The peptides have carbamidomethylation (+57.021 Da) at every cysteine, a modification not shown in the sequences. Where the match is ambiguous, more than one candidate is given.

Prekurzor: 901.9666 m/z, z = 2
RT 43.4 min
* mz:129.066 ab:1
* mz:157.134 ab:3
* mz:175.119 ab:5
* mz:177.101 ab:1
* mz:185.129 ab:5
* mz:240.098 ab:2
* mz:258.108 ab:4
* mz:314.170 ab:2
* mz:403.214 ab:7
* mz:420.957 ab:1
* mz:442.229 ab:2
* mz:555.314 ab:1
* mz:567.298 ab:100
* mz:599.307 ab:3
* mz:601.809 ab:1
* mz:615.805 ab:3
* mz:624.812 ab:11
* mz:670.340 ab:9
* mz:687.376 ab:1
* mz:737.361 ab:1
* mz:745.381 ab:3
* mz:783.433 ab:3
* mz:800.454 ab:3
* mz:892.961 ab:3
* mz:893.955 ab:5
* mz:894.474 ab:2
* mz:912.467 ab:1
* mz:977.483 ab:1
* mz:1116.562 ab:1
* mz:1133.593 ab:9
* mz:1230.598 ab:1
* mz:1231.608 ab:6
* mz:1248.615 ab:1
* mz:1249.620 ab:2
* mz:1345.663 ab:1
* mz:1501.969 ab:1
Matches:
1. ALEQLN[+0.9840]GFELAGRPMR: 0.99
Mods: deamidation on N6
Precursor mass error: +2.3 ppm
Share of listed intensity explained: 92%
Cleavages seen: 9 of 15
Source protein: Probable RNA-binding protein 23 (RBM23, Q86U06)
Position in protein: 320-335
Fragment assignments:
| m/z | ion |
|---|---|
| 175.119 | y1 |
| 403.214 | y3 |
| 687.376 | y6 |
| 800.454 | y7 |
| 1133.593 | y10 |
| 567.298 | y10++ |
| 1248.615 | y11 |
| 624.812 | y11++ |
| 745.381 | y13++ |
| 185.129 | b2 |
| 314.170 | b3 |
| 442.229 | b4 |
| 555.314 | b5 |
| 670.340 | b6 |
| 1116.562 | b10 |
| 599.307 | y5-NH3 |
| 783.433 | y7-NH3 |
| 912.467 | y8-NH3 |
| 1230.598 | y11-H2O |
| 1231.608 | y11-NH3 |
| 615.805 | y11-H2O++ |
| 157.134 | a2 |
| 892.961 | precursor-H2O++ |
| 129.066 | int(AG) |
| 240.098 | int(EQ-H2O) |
| 258.108 | int(EQ) |
| 1249.620 | y11 isotope |

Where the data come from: Sample origin: Homo sapiens. Proteins were digested with trypsin. These are HCD spectra.